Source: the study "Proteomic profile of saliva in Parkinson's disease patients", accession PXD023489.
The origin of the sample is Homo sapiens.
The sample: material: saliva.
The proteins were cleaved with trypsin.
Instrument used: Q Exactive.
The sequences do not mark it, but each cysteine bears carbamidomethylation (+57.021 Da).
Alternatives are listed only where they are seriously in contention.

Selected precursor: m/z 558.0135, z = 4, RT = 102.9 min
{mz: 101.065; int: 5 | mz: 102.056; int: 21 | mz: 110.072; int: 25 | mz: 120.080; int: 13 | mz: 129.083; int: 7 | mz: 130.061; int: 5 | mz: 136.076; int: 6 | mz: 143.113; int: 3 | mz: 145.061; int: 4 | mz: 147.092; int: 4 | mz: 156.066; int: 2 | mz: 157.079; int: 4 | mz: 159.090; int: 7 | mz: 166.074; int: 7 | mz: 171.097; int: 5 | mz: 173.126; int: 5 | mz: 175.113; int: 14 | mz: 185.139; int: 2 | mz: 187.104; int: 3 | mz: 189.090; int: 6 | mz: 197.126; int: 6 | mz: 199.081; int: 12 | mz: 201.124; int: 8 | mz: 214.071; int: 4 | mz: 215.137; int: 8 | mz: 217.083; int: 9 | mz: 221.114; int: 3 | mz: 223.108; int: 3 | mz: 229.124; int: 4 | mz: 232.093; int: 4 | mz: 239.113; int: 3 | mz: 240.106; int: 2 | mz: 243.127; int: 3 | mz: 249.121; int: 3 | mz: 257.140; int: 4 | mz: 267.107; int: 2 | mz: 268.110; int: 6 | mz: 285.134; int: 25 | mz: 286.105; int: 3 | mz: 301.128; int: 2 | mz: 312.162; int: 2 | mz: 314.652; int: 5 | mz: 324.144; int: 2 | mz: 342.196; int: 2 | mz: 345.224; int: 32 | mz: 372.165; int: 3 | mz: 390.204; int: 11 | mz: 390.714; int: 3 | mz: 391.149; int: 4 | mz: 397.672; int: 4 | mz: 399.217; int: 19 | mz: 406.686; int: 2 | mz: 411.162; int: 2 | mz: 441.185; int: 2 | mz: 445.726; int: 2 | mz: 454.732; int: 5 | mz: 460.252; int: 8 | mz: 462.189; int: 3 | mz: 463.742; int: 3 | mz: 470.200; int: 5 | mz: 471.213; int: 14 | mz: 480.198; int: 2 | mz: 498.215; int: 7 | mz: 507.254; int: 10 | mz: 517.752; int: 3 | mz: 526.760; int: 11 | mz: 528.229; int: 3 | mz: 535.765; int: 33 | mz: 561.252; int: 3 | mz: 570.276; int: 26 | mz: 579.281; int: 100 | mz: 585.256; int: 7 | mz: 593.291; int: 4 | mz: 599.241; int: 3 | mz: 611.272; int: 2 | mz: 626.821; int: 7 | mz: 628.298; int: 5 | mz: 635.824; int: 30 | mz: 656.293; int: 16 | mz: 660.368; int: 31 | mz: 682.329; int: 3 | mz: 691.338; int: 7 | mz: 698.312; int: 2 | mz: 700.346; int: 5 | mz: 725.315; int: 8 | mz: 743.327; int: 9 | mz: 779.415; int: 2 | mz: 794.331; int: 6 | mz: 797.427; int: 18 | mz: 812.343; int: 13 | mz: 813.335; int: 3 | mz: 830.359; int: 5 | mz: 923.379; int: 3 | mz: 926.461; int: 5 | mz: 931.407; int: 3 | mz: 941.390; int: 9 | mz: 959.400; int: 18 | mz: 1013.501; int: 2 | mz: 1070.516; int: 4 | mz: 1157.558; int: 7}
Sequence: FHWGGASSEISGSEHTVDGIR [confident, 99%]
Molecular formula: C96H141N29O33
Theoretical neutral mass: 2228.0247 Da
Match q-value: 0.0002
From protein: Carbonic anhydrase 6 (CA6, P23280)
Species: Homo sapiens
Peptide ends: one end was not made by the enzyme
Marked peaks: 102.056 (immonium E) | 110.072 (immonium H) | 120.080 (immonium F) | 145.061 (int. SG) | 159.090 (immonium W) | 201.124 (int. IS) | 217.083 (int. SE) | 232.093 (int. SGS) | 239.113 (int. HT) | 257.140 (a2) | 267.107 (int. EH) | 285.134 (b2) | 301.128 (int. WGG) | 324.144 (int. HW) | 345.224 (y3) | 372.165 (b7(2+)) | 399.217 (y7(2+)) | 411.162 (int. GSEH) | 454.732 (y8-H2O(2+)) | 460.252 (y4) | 463.742 (y8(2+)) | 471.213 (b3) | 507.254 (y9(2+)) | 526.760 (y10-H2O(2+)) | 535.765 (y10(2+)) | 570.276 (y11-H2O(2+)) | 579.281 (y11(2+)) | 585.256 (b5) | 626.821 (y12-H2O(2+)) | 628.298 (a6) | 635.824 (y12(2+)) | 656.293 (b6) | 660.368 (y6) | 691.338 (y13-H2O(2+)) | 700.346 (y13(2+)) | 725.315 (b7-H2O) | 743.327 (b7) | 779.415 (y7-H2O) | 797.427 (y7) | 812.343 (b8-H2O) | 830.359 (b8) | 926.461 (y8) | 931.407 (a9) | 941.390 (b9-H2O) | 959.400 (b9) | 1013.501 (y9) | 1070.516 (y10) | 1157.558 (y11)